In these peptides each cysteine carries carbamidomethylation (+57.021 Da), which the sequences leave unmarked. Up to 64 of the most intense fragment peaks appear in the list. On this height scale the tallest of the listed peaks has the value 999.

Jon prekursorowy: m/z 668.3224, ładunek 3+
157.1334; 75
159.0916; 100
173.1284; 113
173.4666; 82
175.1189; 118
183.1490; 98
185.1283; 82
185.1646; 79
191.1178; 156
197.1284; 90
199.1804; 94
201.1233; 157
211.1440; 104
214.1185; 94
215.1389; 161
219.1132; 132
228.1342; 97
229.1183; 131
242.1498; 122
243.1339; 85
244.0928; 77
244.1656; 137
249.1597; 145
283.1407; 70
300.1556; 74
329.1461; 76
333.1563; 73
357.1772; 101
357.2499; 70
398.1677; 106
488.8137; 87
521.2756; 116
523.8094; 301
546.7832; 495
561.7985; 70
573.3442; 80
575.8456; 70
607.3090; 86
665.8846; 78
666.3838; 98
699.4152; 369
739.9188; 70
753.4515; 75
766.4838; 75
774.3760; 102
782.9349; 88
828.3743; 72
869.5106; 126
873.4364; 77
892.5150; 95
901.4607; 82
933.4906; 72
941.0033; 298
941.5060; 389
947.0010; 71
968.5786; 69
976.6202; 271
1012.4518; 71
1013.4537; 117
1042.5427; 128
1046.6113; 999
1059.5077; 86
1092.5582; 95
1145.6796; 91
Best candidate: VNENFWGNPSSLHAFGAR (90%)
Modified residues: none | Monoisotopic mass: 2001.9446 Da | Mass error: +0.4 ppm | Explained intensity: 6%
Annotation:
| m/z | ion |
|---|---|
| 175.1189 | y1 |
| 1042.5427 | y10 |
| 607.3090 | y12++ |
| 214.1185 | b2 |
| 159.0916 | imm W |

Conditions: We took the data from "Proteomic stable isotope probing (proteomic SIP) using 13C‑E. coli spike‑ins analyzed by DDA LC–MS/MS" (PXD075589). Fecal and culture pellets lysed in SDS/DTT with sonication, TCA/acetone precipitation, urea resolubilisation, iodoacetamide alkylation, FASP trypsin digestion, desalting; spike-in mixes analysed by nanoLC-MS/MS (XSelect CSH C18) on Orbitrap Fusion in DDA mode. Experimental condition: organism: mouse gut microbiome with Escherichia coli spike-in; material: feces peptides spiked with E. coli peptides; treatment: 13C-labeled E. coli peptide spike-in; dose: 2 atom% 13C. Proteolytic enzyme: trypsin. Recorded with HCD fragmentation (instrument: Orbitrap Fusion).